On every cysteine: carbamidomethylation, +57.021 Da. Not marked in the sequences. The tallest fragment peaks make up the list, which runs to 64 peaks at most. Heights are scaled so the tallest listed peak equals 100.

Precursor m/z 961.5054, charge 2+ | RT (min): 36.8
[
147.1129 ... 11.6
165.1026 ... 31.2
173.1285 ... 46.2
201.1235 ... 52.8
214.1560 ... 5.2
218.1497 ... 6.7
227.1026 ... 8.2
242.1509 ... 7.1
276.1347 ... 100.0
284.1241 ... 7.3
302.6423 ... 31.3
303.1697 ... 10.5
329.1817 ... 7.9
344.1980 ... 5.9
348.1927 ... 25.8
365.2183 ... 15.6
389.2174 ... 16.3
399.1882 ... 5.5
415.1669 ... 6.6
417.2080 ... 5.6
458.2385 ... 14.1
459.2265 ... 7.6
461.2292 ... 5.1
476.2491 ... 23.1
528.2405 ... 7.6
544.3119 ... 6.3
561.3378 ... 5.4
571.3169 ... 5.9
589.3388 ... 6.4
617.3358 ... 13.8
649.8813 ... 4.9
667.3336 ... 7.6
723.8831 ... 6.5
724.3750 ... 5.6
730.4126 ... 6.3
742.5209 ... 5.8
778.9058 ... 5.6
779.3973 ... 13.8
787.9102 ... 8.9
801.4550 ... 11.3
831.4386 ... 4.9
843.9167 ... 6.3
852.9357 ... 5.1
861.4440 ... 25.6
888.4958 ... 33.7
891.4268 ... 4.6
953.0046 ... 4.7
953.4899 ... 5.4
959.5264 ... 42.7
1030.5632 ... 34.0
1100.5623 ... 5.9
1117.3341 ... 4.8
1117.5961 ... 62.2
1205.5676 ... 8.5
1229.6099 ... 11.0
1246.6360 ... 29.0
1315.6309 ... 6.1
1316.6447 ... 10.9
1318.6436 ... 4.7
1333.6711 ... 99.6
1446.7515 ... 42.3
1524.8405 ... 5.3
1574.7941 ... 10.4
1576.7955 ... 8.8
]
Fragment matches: 147.1129 = y1, 218.1497 = y2, 617.3358 = y5, 730.4126 = y6, 801.4550 = y7, 888.4958 = y8, 959.5264 = y9, 1030.5632 = y10, 1117.5961 = y11, 1246.6360 = y12, 1333.6711 = y13, 667.3336 = y13++, 1446.7515 = y14, 723.8831 = y14++, 787.9102 = y15++, 861.4440 = y16++, 201.1235 = b2, 348.1927 = b3, 476.2491 = b4, 589.3388 = b5, 1576.7955 = b15, 852.9357 = b16++, 329.1817 = y3-NH3, 1100.5623 = y11-NH3, 1229.6099 = y12-NH3, 1316.6447 = y13-NH3, 778.9058 = y15-H2O++, 779.3973 = y15-NH3++, 458.2385 = b4-H2O, 459.2265 = b4-NH3, 571.3169 = b5-H2O, 843.9167 = b16-H2O++, 173.1285 = a2, 561.3378 = a5, 214.1560 = internal QL-CO, 242.1509 = internal QL, 276.1347 = internal FQ, 389.2174 = internal IFQ
Matches:
1) SIFQLSESAASAIRDQAK (very strong, 99%)
Modifications: none
Precursor error: +3.0 ppm
Cleavages seen: 15 of 17
Protein: Sj ts4 protein (EmuJ_000393000, A0A068XWY5)
Organism: Echinococcus multilocularis
Measured neutral mass: 1920.996 Da
Order taken from the database: S1-I2, R14-D15

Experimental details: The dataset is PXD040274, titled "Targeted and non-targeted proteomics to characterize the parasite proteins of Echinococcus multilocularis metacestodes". The specimen is from Echinococcus multilocularis. Sample conditions: material: metacestode vesicle tissue; method: nanoLC C18, Q Exactive, data-dependent label-free. Enzymatic digestion was performed using trypsin. Fragmentation method: HCD.